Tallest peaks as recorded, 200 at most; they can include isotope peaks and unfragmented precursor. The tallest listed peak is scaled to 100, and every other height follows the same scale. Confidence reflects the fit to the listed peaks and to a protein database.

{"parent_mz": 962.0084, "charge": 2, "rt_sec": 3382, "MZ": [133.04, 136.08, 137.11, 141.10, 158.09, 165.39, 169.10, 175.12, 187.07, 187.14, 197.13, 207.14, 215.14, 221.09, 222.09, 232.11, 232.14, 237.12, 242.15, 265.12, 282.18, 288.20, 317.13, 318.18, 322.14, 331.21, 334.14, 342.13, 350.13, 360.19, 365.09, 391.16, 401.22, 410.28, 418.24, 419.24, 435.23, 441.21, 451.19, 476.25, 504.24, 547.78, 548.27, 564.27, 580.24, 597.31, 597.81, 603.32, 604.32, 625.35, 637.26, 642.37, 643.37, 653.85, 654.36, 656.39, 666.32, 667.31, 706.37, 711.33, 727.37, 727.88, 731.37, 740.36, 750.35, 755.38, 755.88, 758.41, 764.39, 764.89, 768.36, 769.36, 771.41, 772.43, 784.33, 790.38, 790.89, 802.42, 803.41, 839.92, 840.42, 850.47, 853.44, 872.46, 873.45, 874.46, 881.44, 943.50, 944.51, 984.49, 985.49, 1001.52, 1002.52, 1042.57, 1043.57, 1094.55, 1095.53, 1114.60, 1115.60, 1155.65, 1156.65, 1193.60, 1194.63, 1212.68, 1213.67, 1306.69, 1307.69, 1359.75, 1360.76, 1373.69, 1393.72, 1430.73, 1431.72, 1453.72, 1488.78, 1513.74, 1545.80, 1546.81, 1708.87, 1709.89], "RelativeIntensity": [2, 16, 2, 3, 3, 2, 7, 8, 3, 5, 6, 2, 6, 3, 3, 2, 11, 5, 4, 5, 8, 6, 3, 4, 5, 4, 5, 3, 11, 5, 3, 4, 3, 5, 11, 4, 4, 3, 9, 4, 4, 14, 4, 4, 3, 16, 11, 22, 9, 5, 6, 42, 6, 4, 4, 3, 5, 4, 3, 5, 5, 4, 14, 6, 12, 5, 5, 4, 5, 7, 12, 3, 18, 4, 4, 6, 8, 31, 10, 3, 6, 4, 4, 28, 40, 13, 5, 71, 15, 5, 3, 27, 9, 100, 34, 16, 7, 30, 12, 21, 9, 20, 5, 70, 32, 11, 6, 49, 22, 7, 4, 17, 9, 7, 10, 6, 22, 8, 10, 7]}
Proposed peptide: ITYGEFGIVATEPAWIR
Posterior probability: 99%
Modifications: none
Elemental formula: C91H135N21O25
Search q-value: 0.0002
Order not shown by the fragments: I1-T2, P13-W15
What each peak is: 175.12 = y1, 288.20 = y2, 642.37 = y5, 771.41 = y6, 872.46 = y7, 943.50 = y8, 1042.57 = y9, 1155.65 = y10, 1212.68 = y11, 1359.75 = y12, 1488.78 = y13, 1545.80 = y14, 1708.87 = y15, 215.14 = b2, 435.23 = b4, 564.27 = b5, 711.33 = b6, 768.36 = b7, 881.44 = b8, 158.09 = y1-NH3, 625.35 = y5-NH3, 764.89 = y14-NH3²⁺, 197.13 = b2-H2O, 360.19 = b3-H2O, 750.35 = b7-H2O, 187.14 = a2, 740.36 = a7, 141.10 = internal PA-CO, 169.10 = internal PA, 187.07 = internal GE, 221.09 = internal YG, 237.12 = internal TY-CO, 265.12 = internal TY, 318.18 = internal FGI, 322.14 = internal TYG, 334.14 = internal GEF, 350.13 = internal YGE, 391.16 = internal GEFG, 136.08 = imm(Y), 643.37 = y5 13C, 769.36 = b7 13C, 944.51 = y8 13C, 1043.57 = y9 13C, 1156.65 = y10 13C, 1213.67 = y11 13C, 1360.76 = y12 13C, 1546.81 = y14 13C

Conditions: The study covers Anaerostipes caccae and Pseudoramibacter alactolyticus. Conditions of this sample: material: cells; time: mid-exponential phase. Digestion protease: trypsin. Peptides were fragmented with HCD and the spectra were recorded on Q Exactive.